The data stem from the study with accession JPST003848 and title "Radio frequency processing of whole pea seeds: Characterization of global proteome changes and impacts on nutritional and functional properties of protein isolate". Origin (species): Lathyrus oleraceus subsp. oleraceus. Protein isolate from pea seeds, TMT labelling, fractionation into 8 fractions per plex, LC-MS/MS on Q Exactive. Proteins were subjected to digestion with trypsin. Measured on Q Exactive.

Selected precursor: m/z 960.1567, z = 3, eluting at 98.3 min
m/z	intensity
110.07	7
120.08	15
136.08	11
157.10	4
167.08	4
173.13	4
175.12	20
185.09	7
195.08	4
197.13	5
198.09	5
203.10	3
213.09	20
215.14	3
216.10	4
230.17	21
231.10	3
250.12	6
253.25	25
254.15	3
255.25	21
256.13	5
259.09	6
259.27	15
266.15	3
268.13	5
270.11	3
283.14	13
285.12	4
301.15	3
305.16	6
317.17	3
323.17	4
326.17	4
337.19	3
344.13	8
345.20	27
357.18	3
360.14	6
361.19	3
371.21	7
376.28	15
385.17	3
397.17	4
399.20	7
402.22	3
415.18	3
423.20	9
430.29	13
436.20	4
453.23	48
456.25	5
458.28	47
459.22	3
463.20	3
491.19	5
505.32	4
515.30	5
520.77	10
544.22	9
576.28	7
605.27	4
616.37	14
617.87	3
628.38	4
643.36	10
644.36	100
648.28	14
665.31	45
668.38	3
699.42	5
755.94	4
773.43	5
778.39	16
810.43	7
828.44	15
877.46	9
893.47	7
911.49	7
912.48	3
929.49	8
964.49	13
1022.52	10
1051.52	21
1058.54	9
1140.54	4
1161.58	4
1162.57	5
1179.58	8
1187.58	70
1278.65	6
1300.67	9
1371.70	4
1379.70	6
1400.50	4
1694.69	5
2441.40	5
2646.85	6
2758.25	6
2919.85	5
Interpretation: [TMT6plex]-DIWPSTEEIAQTVQSSVLPDMFR
Chance of being right: 0.99
Calculated monoisotopic mass: 2877.4422 Da
Peak labels:
644.36 b3
1187.58 b8
453.23 y3
458.28 b2
665.31 y5
345.20 b1
1051.52 y9
230.17 cleaved tag
213.09 PD internal
175.12 y1
778.39 y6
120.08 imm. F
828.44 b5
648.28 y5-NH3
616.37 a3
964.49 y8
283.14 AQT-H2O internal
430.29 a2
877.46 y7
1300.67 b9
544.22 PSTEE internal
1058.54 b7
929.49 b6
1179.58 y10
344.13 PDM internal
810.43 b5-H2O
911.49 b6-H2O
185.09 PS internal
1278.65 y11
360.14 TEE internal
305.16 y2-NH3
1379.70 y12
259.09 EE internal
198.09 QS-H2O internal
491.19 PDMF internal
1162.57 y10-NH3
436.20 y3-NH3
1161.58 y10-H2O
1371.70 b10
167.08 PS-H2O internal
326.17 LPD internal
216.10 QS internal
231.10 TE internal
301.15 AQT internal
203.10 TE-CO internal
415.18 PSTE internal